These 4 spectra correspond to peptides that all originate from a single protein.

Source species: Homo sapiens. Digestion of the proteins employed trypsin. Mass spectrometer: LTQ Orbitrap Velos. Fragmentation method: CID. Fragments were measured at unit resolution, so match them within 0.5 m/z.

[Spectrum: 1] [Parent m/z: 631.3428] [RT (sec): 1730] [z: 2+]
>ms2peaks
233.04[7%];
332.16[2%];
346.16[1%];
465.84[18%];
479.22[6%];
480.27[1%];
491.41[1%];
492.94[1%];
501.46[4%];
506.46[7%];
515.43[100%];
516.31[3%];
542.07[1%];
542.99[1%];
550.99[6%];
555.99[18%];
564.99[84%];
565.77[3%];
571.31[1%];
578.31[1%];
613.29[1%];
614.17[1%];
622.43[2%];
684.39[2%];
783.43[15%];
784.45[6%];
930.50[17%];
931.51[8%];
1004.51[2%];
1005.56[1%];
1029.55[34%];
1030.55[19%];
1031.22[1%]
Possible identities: {"TRPTDLVFVVD": 0.99}
What each peak is: {"y(2)": 233.04, "y(3)": 332.16, "b(8)++": 465.84, "y(4)": 479.22, "y(4) 13C": 480.27, "b(9)-H2O++": 506.46, "b(9)++": 515.43, "b(10)-H2O++": 555.99, "b(10)++": 564.99, "b(5)": 571.31, "b(6)": 684.39, "b(7)": 783.43, "b(7) 13C": 784.45, "b(8)": 930.50, "b(8) 13C": 931.51, "y(9)": 1004.51, "y(9) 13C": 1005.56, "b(9)": 1029.55, "b(9) 13C": 1030.55}

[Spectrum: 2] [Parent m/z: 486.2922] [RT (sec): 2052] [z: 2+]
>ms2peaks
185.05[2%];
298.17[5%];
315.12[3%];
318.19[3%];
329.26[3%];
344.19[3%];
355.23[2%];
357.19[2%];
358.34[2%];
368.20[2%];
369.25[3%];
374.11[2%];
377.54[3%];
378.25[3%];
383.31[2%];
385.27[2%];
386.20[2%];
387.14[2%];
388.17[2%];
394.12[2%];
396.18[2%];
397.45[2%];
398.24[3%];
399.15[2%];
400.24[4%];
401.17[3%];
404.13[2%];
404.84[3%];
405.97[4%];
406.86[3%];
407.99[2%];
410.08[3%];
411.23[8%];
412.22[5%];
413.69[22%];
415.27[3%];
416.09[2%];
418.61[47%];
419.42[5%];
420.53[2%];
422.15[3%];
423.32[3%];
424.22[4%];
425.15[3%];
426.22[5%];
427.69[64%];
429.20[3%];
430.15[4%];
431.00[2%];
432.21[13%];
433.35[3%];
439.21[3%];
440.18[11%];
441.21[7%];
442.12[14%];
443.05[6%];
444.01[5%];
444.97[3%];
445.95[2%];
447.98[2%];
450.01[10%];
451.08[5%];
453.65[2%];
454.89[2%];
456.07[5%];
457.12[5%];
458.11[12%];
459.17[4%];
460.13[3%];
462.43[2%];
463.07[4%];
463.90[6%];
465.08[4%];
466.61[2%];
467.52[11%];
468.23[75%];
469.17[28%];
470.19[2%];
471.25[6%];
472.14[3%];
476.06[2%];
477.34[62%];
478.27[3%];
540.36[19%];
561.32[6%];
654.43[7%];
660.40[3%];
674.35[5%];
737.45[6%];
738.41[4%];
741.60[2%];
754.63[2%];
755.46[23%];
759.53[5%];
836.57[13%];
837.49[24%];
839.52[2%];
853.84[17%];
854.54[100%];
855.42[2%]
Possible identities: {"LAILENTVV": 0.99}
What each peak is: {"b(3)": 298.17, "y(3)": 318.19, "b(4)": 411.23, "y(4)-NH3": 415.27, "y(4)": 432.21, "y(4) 13C": 433.35, "p-H2O++": 477.34, "b(5)": 540.36, "y(5)": 561.32, "b(6)": 654.43, "y(6)": 674.35, "b(7)-H2O": 737.45, "b(7)": 755.46, "b(8)-H2O": 836.57, "b(8)-NH3": 837.49, "b(8)": 854.54, "b(8) 13C": 855.42}

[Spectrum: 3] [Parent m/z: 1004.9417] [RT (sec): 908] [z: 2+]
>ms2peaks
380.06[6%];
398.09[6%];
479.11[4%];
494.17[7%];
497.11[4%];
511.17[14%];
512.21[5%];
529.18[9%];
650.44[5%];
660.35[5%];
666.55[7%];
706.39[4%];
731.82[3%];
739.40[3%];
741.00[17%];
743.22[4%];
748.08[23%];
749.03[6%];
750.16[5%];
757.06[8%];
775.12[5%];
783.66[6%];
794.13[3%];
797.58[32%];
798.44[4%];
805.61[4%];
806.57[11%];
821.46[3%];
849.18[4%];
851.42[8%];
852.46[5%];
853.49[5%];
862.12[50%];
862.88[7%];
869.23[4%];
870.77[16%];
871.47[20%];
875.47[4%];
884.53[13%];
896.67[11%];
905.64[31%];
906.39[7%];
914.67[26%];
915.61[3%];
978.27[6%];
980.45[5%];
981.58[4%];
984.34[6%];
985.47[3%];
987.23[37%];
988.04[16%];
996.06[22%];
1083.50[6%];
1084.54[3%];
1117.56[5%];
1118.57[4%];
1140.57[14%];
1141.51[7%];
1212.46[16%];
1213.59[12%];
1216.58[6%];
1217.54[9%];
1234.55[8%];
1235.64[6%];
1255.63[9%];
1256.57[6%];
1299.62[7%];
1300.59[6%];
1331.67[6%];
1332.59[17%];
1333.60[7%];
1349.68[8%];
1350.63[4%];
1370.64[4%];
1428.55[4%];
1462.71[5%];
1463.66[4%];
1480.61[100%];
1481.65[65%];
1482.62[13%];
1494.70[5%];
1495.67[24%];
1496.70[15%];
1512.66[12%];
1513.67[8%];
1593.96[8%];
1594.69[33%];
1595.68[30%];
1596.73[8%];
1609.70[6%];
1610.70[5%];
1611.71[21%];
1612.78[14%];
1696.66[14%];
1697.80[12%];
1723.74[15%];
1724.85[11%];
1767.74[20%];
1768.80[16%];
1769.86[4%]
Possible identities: {"QIASEPQDEHVDYVESY": 0.99}
What each peak is: {"y(3)-H2O": 380.06, "y(3)": 398.09, "y(4)-H2O": 479.11, "b(5)-H2O": 511.17, "b(5)": 529.18, "y(5)": 660.35, "y(12)++": 741.00, "y(6)": 775.12, "b(14)-H2O++": 797.58, "b(14)++": 806.57, "b(8)-H2O": 851.42, "b(8)": 869.23, "y(15)++": 884.53, "b(16)++": 914.67, "b(9)-H2O": 980.45, "p-H2O++": 996.06, "b(10)-H2O": 1117.56, "y(9)": 1140.57, "y(9) 13C": 1141.51, "b(11)-H2O": 1216.58, "b(11)-NH3": 1217.54, "b(11)": 1234.55, "b(11) 13C": 1235.64, "y(10)": 1255.63, "y(10) 13C": 1256.57, "b(12)-H2O": 1331.67, "b(12)-NH3": 1332.59, "b(12)-NH3 13C": 1333.60, "b(12)": 1349.68, "b(12) 13C": 1350.63, "y(12)-H2O": 1462.71, "y(12)": 1480.61, "y(12) 13C": 1481.65, "b(13)-H2O": 1494.70, "b(13)-NH3": 1495.67, "b(13)-NH3 13C": 1496.70, "b(13)": 1512.66, "b(13) 13C": 1513.67, "b(14)-NH3": 1594.69, "b(14)-NH3 13C": 1595.68, "y(13)": 1609.70, "y(13) 13C": 1610.70, "b(14)": 1611.71, "b(14) 13C": 1612.78, "y(14)": 1696.66, "y(14) 13C": 1697.80, "b(15)-NH3": 1723.74, "b(15)-NH3 13C": 1724.85, "y(15)": 1767.74, "y(15) 13C": 1768.80}

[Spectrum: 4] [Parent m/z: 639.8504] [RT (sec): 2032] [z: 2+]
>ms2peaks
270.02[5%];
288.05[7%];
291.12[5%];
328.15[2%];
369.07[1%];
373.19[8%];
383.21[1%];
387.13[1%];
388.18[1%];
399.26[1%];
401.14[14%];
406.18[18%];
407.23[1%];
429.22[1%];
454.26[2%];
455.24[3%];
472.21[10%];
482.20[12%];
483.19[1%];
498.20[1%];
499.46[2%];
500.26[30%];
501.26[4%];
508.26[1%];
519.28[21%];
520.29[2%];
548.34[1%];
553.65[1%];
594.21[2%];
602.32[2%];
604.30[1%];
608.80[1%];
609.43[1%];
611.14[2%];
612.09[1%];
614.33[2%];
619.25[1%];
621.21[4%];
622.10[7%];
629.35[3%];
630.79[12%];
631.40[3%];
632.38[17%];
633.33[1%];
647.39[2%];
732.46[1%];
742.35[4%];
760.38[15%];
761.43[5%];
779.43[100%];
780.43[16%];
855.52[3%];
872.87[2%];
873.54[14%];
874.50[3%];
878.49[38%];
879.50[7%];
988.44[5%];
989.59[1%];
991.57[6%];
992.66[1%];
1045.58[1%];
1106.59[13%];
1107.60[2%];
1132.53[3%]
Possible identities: {"ATDLVFLIDGSK": 0.99}
What each peak is: {"b(3)-H2O": 270.02, "b(3)": 288.05, "y(3)": 291.12, "a(4)": 373.19, "b(4)": 401.14, "y(4)": 406.18, "y(4) 13C": 407.23, "a(5)": 472.21, "b(5)-H2O": 482.20, "b(5)-H2O 13C": 483.19, "b(5)": 500.26, "y(5)": 519.28, "y(5) 13C": 520.29, "b(6)-H2O": 629.35, "p-H2O++": 630.79, "y(6)": 632.38, "y(6) 13C": 633.33, "b(7)-H2O": 742.35, "b(7)": 760.38, "y(7)": 779.43, "y(7) 13C": 780.43, "b(8)-H2O": 855.52, "b(8)": 873.54, "b(8) 13C": 874.50, "y(8)": 878.49, "y(8) 13C": 879.50, "b(9)": 988.44, "b(9) 13C": 989.59, "y(9)": 991.57, "y(9) 13C": 992.66, "b(10)": 1045.58, "y(10)": 1106.59, "y(10) 13C": 1107.60, "b(11)": 1132.53}

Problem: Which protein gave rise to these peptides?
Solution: Matrilin-1 (MATN1, P21941).

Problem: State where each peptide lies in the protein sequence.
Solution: TRPTDLVFVVD (37-47), QIASEPQDEHVDYVESY (190-206), ATDLVFLIDGSK (273-284), LAILENTVV (488-496).

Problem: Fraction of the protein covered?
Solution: The covered part amounts to 49 of 496 residues (10%).